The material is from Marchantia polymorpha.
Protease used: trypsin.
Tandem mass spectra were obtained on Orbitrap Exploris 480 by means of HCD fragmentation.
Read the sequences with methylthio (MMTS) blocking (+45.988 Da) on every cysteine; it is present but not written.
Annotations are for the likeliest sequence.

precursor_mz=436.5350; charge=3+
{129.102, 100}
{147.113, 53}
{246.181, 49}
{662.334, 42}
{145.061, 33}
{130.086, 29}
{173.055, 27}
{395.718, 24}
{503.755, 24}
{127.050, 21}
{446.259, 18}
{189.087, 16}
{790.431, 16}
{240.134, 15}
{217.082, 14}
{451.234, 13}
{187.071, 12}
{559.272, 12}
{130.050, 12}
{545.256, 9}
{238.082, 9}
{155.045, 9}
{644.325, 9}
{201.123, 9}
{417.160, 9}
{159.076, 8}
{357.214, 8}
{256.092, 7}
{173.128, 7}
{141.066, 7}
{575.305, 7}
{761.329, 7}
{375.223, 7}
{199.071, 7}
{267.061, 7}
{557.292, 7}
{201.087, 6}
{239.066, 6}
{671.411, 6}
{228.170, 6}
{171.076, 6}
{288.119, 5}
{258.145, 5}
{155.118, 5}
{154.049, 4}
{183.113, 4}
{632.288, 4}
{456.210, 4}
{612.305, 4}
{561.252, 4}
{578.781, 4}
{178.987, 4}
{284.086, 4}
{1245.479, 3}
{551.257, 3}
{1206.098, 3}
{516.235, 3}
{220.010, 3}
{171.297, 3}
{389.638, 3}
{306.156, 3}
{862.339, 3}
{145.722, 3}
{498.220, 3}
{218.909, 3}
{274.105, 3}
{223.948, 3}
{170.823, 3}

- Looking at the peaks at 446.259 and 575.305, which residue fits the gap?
  The gap is 129.046, which matches glutamate (E), residue mass 129.043.

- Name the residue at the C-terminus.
  The residue is lysine (K).

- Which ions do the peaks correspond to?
  129.102 is y1-H2O, 130.086 is y1-NH3, 145.061 is a2, 147.113 is y1, 155.045 is b2-H2O, 159.076 is internal GE-CO, 173.055 is b2, 187.071 is internal GE, 189.087 is internal ES-CO, 199.071 is internal ES-H2O, 201.087 is internal EA, 217.082 is internal ES, 228.170 is y2-H2O, 240.134 is internal EK-H2O, 246.181 is y2, 258.145 is internal EK, 274.105 is a3, 284.086 is b3-H2O, 288.119 is internal SEA, 357.214 is y3-H2O, 375.223 is y3, 395.718 is y7^2+, 417.160 is internal SEAE, 446.259 is y4, 451.234 is y8-H2O^2+, 503.755 is y9^2+, 557.292 is y5-H2O, 559.272 is y10-H2O^2+, 575.305 is y5, 644.325 is y6-H2O, 662.334 is y6, 790.431 is y7, 862.339 is b8

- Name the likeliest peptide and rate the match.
  1. DGESEKSEAEVK: 0.99

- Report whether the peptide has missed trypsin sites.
  1, after K6.

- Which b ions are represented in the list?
  b2 and b8.

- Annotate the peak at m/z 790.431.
  It is y7 at m/z 790.431: the last 7 residues (KSEAEVK), charge 1+.